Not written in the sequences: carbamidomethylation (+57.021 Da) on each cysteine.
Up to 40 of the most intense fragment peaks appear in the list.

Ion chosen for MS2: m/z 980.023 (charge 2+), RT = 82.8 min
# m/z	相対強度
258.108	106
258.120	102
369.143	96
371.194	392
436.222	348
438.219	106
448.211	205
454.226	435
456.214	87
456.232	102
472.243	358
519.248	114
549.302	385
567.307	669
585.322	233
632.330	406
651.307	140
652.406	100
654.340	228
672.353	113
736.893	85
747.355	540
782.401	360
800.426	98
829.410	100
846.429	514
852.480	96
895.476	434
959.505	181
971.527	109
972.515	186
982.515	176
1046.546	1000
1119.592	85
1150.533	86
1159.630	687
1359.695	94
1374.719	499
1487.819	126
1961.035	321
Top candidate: EQITISQLSLVDLAGSER (confident)
Formula: C83H143N23O31 | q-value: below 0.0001 | Source protein: Kinesin-like protein (KIF23, A5D7N6) | Organism: Bos taurus | Measured neutral mass: 1958.031 Da | Residues the ladder does not order: E1-Q2, G15-R18
Annotated peaks:
448.211  y4
519.248  y5 +A
632.330  y6 +L
747.355  y7 +D
846.429  y8 +V
959.505  y9 +L
1046.546  y10 +S
1159.630  y11 +L
1374.719  y13 +SQ
1487.819  y14 +I
258.108  b2 +EQ
371.194  b3 +I
472.243  b4 +T
585.322  b5 +I
672.353  b6 +S
800.426  b7 +Q
829.410  y8-NH3
454.226  b4-H2O
567.307  b5-H2O
654.340  b6-H2O
782.401  b7-H2O
895.476  b8-H2O
982.515  b9-H2O
971.527  p-NH3++

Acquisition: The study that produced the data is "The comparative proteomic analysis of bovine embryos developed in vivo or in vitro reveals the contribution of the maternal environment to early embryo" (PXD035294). Sample organism: Bos taurus. The sample: material: pool of 4 embryos; time: 8-12 cell stage. The protease used was trypsin. For these measurements the instrument was timsTOF.